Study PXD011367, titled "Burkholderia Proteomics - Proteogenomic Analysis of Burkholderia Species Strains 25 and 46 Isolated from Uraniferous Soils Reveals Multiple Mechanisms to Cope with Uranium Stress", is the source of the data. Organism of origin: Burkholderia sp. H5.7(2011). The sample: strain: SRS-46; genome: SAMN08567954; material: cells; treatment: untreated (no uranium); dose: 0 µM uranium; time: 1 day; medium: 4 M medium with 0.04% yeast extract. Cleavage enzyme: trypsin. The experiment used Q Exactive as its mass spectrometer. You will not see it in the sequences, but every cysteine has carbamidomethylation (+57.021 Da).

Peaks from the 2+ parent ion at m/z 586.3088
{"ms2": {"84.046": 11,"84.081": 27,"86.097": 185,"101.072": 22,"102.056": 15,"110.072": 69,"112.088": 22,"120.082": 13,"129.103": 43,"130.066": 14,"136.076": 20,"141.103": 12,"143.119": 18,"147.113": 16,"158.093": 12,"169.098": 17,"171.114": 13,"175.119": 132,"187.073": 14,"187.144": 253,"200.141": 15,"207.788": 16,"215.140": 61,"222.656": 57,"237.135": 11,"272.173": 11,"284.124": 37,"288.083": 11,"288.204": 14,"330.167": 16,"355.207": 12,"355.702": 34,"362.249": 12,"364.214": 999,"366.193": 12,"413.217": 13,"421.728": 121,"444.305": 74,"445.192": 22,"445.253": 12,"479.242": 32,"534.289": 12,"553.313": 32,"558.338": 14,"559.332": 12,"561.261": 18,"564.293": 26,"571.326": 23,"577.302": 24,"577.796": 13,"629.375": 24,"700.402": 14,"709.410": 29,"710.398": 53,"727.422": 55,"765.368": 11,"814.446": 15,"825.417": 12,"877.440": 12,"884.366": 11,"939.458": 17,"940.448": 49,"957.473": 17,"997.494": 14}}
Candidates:
* TIDDPADLRR, 99%
Theoretical neutral mass: 1170.5993 Da | Share of listed intensity explained: 79% | Observed mass: 1170.603 Da | Residues whose order the peaks leave open: T1-I2, P5-A6, L8-R9
Interpreted peaks: imm. L/I (86.097) | imm. R-NH3 (112.088) | PA-CO internal (141.103) | y1-NH3+ (158.093) | PA internal (169.098) | y1+ (175.119) | AD internal (187.073) | a2+ (187.144) | b2+ (215.140) | DPA internal (284.124) | b3+ (330.167) | y6-H2O++ (355.207) | y6-NH3++ (355.702) | y6++ (364.214) | y7-NH3++ (413.217) | y7++ (421.728) | y3+ (444.305) | b4+ (445.192) | y8++ (479.242) | PADLR internal (553.313) | y4+ (559.332) | precursor-H2O++ (577.302) | precursor-NH3++ (577.796) | y6-H2O+ (709.410) | y6-NH3+ (710.398) | y6+ (727.422) | y7-NH3+ (825.417) | y8-H2O+ (939.458) | y8-NH3+ (940.448) | y8+ (957.473) | b9+ (997.494)